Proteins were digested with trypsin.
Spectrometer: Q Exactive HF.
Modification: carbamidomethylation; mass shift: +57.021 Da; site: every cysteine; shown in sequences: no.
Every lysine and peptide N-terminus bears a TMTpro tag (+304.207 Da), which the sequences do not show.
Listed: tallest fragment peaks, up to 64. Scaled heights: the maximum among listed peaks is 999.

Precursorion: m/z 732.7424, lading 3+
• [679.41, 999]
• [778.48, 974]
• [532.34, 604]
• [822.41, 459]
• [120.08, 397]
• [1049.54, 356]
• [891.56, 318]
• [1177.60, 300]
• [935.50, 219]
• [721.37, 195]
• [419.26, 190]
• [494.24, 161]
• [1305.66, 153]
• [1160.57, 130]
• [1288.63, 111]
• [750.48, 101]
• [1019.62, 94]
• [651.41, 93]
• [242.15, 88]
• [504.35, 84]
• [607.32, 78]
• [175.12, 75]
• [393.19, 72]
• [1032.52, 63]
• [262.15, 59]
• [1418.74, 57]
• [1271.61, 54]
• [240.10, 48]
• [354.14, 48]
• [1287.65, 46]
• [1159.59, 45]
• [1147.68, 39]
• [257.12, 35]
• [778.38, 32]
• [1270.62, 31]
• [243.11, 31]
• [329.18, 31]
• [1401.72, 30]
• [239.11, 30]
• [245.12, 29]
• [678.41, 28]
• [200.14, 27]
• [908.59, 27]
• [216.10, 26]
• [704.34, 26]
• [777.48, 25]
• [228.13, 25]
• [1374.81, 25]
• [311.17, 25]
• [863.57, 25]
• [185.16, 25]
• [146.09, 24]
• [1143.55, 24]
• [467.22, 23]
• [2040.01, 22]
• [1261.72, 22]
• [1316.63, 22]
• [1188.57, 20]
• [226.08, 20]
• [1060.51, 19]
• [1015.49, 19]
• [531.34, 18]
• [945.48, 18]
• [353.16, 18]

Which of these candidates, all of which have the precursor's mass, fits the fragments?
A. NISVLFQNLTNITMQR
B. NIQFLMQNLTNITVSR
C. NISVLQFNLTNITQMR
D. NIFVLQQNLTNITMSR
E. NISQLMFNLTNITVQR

D fits best. Ion types: b and y; matched: 3 for A, 4 for B, 3 for C, 21 for D and 3 for E.

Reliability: high, 99%
Peaks accounted for: 120.08 imm. F | 175.12 y1 | 200.14 internal NL-28 | 216.10 internal TN | 228.13 internal NL | 242.15 internal LQ | 243.11 internal QN | 245.12 y2-17 | 257.12 internal QQ | 262.15 y2 | 311.17 internal NLT-18 | 329.18 internal NLT | 393.19 y3 | 419.26 b1 | 494.24 y4 | 504.35 a2 | 532.34 b2 | 607.32 y5 | 651.41 a3 | 679.41 b3 | 704.34 y6-17 | 721.37 y6 | 750.48 a4 | 778.48 b4 | 822.41 y7 | 863.57 a5 | 891.56 b5 | 935.50 y8 | 1019.62 b6 | 1032.52 y9-17 | 1049.54 y9 | 1147.68 b7 | 1159.59 y10-18 | 1160.57 y10-17 | 1177.60 y10 | 1261.72 b8 | 1287.65 y11-18 | 1288.63 y11-17 | 1305.66 y11 | 1374.81 b9 | 1401.72 y12-17 | 1418.74 y12